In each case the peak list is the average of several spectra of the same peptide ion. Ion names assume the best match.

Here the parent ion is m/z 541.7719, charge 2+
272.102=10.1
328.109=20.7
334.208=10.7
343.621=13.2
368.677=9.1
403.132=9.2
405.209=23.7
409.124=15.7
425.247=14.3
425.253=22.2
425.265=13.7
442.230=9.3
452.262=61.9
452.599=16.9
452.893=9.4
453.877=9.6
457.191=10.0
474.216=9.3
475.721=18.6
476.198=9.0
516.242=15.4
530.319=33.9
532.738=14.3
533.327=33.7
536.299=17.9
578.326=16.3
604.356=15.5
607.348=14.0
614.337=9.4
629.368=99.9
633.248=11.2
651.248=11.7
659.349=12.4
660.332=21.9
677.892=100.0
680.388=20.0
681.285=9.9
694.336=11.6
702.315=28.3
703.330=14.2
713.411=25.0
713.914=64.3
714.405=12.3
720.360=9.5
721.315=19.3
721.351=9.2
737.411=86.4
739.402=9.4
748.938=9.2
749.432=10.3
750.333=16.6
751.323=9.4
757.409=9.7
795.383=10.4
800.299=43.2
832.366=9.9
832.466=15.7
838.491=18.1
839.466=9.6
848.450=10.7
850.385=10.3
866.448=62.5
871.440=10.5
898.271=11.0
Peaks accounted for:
y5: 533.327
y6: 680.388
y7: 737.411
y8: 866.448
b4: 403.132
b6: 651.248
b7: 750.333
y7-NH3: 720.360
y8-H2O: 848.450
y9-NH3 2+: 475.721
b3-H2O: 328.109
b6-H2O: 633.248
p-H2O 2+: 532.738
GFTV internal: 405.209
ID: DTEGFTVVSK
Certainty: high
PTMs: none | Monoisotopic mass: 1081.5292 Da | Intensity explained: 26% | Residues whose order the peaks leave open: D1-T2, V8-K10

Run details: The analysed material came from Zea mays. Peptide fragmentation: CID.